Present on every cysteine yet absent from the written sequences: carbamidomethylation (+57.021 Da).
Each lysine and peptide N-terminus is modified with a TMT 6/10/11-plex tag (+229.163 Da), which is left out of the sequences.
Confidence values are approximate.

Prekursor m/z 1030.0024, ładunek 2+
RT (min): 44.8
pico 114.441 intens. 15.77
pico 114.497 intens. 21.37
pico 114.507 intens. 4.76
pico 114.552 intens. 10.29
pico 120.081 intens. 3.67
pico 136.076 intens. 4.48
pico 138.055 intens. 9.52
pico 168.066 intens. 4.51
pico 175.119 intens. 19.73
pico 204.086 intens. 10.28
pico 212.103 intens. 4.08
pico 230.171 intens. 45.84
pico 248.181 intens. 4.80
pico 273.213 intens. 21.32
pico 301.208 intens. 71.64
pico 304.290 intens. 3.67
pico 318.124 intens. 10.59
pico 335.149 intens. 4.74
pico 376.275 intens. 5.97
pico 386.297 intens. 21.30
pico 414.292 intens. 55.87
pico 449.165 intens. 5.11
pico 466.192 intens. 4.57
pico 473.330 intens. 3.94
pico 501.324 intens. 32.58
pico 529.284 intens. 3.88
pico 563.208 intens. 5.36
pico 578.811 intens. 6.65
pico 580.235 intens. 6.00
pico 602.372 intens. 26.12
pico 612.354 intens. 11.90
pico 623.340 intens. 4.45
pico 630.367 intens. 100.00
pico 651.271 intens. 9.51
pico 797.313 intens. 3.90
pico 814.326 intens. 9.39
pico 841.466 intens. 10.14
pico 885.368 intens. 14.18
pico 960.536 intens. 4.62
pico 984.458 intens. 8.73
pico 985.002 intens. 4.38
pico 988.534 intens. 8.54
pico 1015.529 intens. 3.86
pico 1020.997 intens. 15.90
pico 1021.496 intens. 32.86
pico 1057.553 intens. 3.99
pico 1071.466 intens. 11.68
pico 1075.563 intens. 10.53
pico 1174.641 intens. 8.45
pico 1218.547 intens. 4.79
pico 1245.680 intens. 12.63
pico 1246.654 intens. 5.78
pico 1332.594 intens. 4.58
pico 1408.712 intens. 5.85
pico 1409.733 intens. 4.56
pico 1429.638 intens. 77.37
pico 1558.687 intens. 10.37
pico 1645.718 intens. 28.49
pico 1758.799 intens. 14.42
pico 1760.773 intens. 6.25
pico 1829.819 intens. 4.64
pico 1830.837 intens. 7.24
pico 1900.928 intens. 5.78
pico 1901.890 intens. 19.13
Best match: AISEPNFSVAYANMCR (very strong, 99%)
Mods: only the fixed ones
Molecular formula: C86[13C]4H140N23[15N]O27S2
Precursor mass error: +1.8 ppm
Matched intensity: 82%
Backbone bonds with an ion: 15 of 15
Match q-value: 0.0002
Precursor neutral mass: 2057.990 Da
Order not fixed by the main ion series: none
Peak assignments:
* 630.367 = b4+
* 1429.638 = y12+
* 301.208 = b1+
* 414.292 = b2+
* 230.171 = tag ion
* 1021.496 = parent-NH3++
* 501.324 = b3+
* 1645.718 = y14+
* 602.372 = a4+
* 273.213 = a1+
* 386.297 = a2+
* 175.119 = y1+
* 1020.997 = parent-H2O++
* 1758.799 = y15+
* 885.368 = y7+
* 1245.680 = b10+
* 612.354 = b4-H2O+
* 1071.466 = y9+
* 318.124 = y2-NH3+
* 1075.563 = b8+
* 1558.687 = y13+
* 841.466 = b6+
* 651.271 = y5+
* 814.326 = y6+
* 984.458 = y8+
* 988.534 = b7+
* 1174.641 = b9+
* 580.235 = y4+
* 1408.712 = b11+
* 563.208 = y4-NH3+
* 449.165 = y3-NH3+
* 1218.547 = y10+
* 335.149 = y2+
* 960.536 = a7+
* 1332.594 = y11+
* 466.192 = y3+
* 136.076 = immonium Y
* 212.103 = internal-PN
* 1057.553 = b8-H2O+
* 473.330 = a3+
* 797.313 = y6-NH3+
* 120.081 = immonium F

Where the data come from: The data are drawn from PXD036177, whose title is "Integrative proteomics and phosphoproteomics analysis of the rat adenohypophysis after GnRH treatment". The sample derives from Rattus norvegicus. Experimental condition: material: adenohypophysis; multiplexed conditions: negative control and GnRH (gonadorelin) treated. enzyme=trypsin. Measured on Q Exactive HF (HCD).